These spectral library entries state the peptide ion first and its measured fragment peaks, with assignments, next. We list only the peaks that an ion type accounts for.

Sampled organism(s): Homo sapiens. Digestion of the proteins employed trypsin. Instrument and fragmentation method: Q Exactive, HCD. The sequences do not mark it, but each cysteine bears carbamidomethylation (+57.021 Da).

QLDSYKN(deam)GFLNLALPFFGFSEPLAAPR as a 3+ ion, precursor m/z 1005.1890
mz:101.071 int:32 a(1)
mz:120.081 int:135 imm. F
mz:136.076 int:58 imm. Y
mz:200.139 int:33 int(LN-CO)
mz:214.155 int:64 a(2)
mz:217.133 int:176 int(PF-CO)
mz:228.134 int:66 int(LN)
mz:242.150 int:55 b(2)
mz:245.128 int:185 int(PF)
mz:272.172 int:89 y(2)
mz:299.171 int:33 int(NLA)
mz:343.209 int:74 y(3)
mz:392.197 int:62 int(PFF)
mz:449.218 int:47 int(PFFG)
mz:589.259 int:30 b(5)-H2O
mz:596.285 int:31 int(PFFGF)
mz:624.382 int:274 y(6)
mz:632.300 int:51 b(11)-H2O 2+
mz:632.797 int:69 b(11)-NH3 2+
mz:641.308 int:116 b(11) 2+
mz:688.845 int:39 b(12)-H2O 2+
mz:689.341 int:82 b(12)-NH3 2+
mz:697.849 int:75 b(12) 2+
mz:718.371 int:146 y(13) 2+
mz:724.363 int:43 b(13)-H2O 2+
mz:724.860 int:47 b(13)-NH3 2+
mz:733.369 int:40 b(13) 2+
mz:753.427 int:86 y(7)
mz:774.912 int:43 y(14) 2+
mz:840.456 int:204 y(8)
mz:987.526 int:137 y(9)
mz:1037.450 int:36 b(9)-NH3
mz:1044.546 int:461 y(10)
mz:1167.558 int:33 b(10)
mz:1191.613 int:282 y(11)
mz:1264.579 int:47 b(11)-NH3
mz:1281.611 int:51 b(11)
mz:1338.683 int:102 y(12)
mz:1435.735 int:999 y(13)
mz:1448.712 int:35 b(13)-NH3
mz:1465.731 int:40 b(13)
mz:1548.821 int:73 y(14)
mz:1561.796 int:49 b(14)-NH3
mz:1578.813 int:85 b(14)
mz:1619.855 int:32 y(15)
Confidence in the match: highly likely, 95%

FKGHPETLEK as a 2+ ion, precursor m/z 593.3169
mz:102.055 int:30 imm. E
mz:110.071 int:78 imm. H
mz:120.081 int:133 imm. F
mz:129.102 int:955 y(1)-H2O
mz:130.086 int:161 y(1)-NH3
mz:147.113 int:211 y(1)
mz:167.093 int:50 int(GH-CO)
mz:195.088 int:148 int(GH)
mz:227.102 int:28 int(PE)
mz:258.145 int:122 y(2)-H2O
mz:259.144 int:31 b(2)-NH3
mz:276.155 int:94 y(2)
mz:276.170 int:135 b(2)
mz:315.181 int:26 b(3)-H2O
mz:323.183 int:35 int(KGH)
mz:328.150 int:69 int(PET)
mz:333.191 int:37 b(3)
mz:389.240 int:32 y(3)
mz:427.224 int:57 y(7) 2+
mz:441.235 int:48 int(PETL)
mz:442.256 int:224 a(4)
mz:452.239 int:27 b(4)-H2O
mz:453.225 int:25 b(4)-NH3
mz:470.250 int:256 b(4)
mz:490.286 int:93 y(4)
mz:519.782 int:229 y(9) 2+
mz:570.276 int:91 int(PETLE)
mz:584.310 int:25 p-H2O 2+
mz:619.327 int:37 y(5)
mz:696.346 int:35 b(6)
mz:698.371 int:73 y(6)-H2O
mz:716.381 int:999 y(6)
mz:797.390 int:47 b(7)
mz:835.430 int:43 y(7)-H2O
mz:853.439 int:95 y(7)
mz:1011.524 int:44 a(9)
mz:1021.507 int:27 b(9)-H2O
mz:1038.556 int:23 y(9)
mz:1039.518 int:184 b(9)
Confidence in the match: almost certain, 99%